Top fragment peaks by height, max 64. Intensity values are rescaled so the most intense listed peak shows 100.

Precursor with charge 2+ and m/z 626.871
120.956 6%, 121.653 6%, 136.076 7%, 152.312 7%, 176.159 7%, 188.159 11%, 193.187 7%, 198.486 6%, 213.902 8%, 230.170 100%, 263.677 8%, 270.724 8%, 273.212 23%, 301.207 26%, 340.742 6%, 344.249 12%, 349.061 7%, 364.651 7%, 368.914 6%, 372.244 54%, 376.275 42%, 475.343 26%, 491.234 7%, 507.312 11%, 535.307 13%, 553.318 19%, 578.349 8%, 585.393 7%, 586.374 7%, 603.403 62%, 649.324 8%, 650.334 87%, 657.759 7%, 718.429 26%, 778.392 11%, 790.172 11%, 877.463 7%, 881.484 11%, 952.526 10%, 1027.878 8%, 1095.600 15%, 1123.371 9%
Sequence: (+229.16)-AAYN(+0.98)QVK(+229.16)
ID confidence: firm
PTMs: a TMT 6/10/11-plex tag on the N-terminus, deamidation on N4 and a TMT 6/10/11-plex tag on K7; Matched intensity: 74%; Cleavages seen: 6 of 6; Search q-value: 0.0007
Annotated peaks: 230.170 intact tag | 650.334 b4 | 603.403 y3 | 372.244 b2 | 376.275 y1 | 718.429 y4 | 301.207 b1 | 475.343 y2 | 273.212 a1 | 535.307 b3 | 344.249 a2 | 778.392 b5 | 881.484 y5 | 507.312 a3 | 952.526 y6 | 586.374 y3-NH3 | 136.076 imm. Y | 585.393 y3-H2O | 877.463 b6

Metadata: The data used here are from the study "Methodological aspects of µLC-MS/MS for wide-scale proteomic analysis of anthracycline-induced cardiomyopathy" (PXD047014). The sample comes from Oryctolagus cuniculus. Experimental condition: strain: New Zealand White; material: left ventricular myocardium; tmt channels: daunorubicin-treated and saline control, 3 animals each. The protease used was trypsin. Acquired on Q Exactive with HCD.